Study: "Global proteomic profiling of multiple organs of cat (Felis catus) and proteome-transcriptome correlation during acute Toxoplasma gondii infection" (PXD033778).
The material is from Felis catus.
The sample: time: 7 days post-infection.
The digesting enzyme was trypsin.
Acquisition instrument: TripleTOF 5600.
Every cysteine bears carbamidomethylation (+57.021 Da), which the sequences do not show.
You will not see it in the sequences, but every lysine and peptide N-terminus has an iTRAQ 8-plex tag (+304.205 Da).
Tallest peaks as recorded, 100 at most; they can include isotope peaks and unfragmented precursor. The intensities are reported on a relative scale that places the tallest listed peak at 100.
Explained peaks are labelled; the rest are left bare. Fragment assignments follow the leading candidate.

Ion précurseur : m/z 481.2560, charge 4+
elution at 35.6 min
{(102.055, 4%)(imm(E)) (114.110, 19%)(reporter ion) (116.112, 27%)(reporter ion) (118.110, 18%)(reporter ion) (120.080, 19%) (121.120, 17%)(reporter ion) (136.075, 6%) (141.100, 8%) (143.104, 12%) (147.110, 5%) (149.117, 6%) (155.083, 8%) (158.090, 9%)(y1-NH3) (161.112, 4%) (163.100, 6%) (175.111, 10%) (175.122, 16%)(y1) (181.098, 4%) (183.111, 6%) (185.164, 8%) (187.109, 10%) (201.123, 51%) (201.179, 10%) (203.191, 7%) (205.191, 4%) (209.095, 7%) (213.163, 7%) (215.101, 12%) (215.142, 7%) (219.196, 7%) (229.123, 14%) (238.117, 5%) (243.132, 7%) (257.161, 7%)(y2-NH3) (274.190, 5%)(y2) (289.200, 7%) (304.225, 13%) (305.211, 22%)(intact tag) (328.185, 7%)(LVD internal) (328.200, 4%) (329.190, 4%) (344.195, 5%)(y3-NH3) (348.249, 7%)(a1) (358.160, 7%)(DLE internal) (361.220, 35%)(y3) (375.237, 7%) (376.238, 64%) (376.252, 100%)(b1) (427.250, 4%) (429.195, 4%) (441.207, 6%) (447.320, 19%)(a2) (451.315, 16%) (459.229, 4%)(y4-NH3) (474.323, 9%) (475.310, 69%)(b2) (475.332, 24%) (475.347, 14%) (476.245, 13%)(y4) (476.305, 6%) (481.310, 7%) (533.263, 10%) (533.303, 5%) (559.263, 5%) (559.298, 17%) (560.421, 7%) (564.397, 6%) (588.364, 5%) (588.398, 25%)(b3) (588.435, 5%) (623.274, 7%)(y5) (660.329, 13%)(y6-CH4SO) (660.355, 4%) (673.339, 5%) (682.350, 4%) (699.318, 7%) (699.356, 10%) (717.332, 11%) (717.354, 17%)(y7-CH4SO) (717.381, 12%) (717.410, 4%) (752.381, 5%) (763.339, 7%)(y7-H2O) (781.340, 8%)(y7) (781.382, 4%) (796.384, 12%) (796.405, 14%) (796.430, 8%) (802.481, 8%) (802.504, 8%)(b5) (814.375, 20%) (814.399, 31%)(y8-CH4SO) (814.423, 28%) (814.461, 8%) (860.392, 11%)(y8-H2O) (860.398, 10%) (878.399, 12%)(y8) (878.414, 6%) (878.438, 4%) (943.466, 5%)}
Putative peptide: AVLVDLEPGTM(ox)DSVR (confidence 99%)
PTMs: oxidation on M11
Theoretical neutral mass: 1921.0133 Da
Precursor error: -9.6 ppm
Cleavages seen: 11 of 14
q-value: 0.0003